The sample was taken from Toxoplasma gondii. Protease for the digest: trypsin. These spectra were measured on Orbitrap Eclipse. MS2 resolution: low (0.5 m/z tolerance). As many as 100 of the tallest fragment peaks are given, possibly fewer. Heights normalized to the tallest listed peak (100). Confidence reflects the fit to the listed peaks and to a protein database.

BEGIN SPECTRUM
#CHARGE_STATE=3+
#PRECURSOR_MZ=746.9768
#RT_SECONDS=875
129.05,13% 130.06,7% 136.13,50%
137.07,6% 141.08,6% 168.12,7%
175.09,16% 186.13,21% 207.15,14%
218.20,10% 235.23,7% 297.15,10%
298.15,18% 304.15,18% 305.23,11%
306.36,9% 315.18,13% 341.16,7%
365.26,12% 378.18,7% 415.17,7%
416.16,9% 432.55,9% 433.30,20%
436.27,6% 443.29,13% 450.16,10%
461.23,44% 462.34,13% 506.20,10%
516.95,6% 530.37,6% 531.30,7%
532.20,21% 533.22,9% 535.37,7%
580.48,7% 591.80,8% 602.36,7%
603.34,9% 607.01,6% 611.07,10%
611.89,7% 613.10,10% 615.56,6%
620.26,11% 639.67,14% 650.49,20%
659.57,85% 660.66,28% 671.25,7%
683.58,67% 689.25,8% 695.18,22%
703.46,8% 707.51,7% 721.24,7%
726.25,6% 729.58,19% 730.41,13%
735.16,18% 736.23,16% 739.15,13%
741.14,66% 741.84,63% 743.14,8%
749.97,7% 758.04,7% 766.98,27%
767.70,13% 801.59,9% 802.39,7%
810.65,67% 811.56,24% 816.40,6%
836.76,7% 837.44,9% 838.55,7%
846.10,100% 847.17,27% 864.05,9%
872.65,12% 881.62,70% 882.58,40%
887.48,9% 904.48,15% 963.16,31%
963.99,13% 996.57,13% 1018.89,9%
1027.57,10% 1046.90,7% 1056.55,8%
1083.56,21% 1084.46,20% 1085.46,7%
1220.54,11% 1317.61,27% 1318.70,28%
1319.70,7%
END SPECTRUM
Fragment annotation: 218.20 y2 +AK, 378.18 y3 +C[+57.0215], 506.20 y5 +GA, 721.24 y7 +TN, 996.57 y9 +DC[+57.0215], 1083.56 y10 +S, 1220.54 y11 +H, 611.07 y11^2, 1317.61 y12 +P, 659.57 y12^2, 695.18 y13^2 +A, 766.98 y15^2 +GS, 846.10 y17^2 +AS, 963.16 y19^2 +YA, 1027.57 y20^2 +E, 186.13 b2 +QG, 315.18 b3 +E, 707.51 b7, 703.46 y7-H2O, 729.58 y14-H2O^2, 758.04 y15-H2O^2, 168.12 b2-H2O, 297.15 b3-H2O, 298.15 b3-NH3, 461.23 b4-NH3, 531.30 b5-H2O, 532.20 b5-NH3, 904.48 b10-H2O, 603.34 b6-NH3 or y6-NH3, 620.26 b6 or y6, 801.59 b16-H2O^2 or y16-H2O^2, 810.65 y16^2 or b16^2, 881.62 y18^2 or y8, 741.14 prec-H2O^3, 136.13 imm(Y), 462.34 b4-NH3 iso1, 533.22 b5-NH3 iso1
Assignment: QGEYAASGSAPHSDC[+57.0215]TNGAC[+57.0215]AK [0.99]
Mass error: +0.9 ppm; Intensity explained: 52%; Protein match: Rhoptry metalloprotease toxolysin TLN1 (TLN1, S8G9G0); Protein's organism: Toxoplasma gondii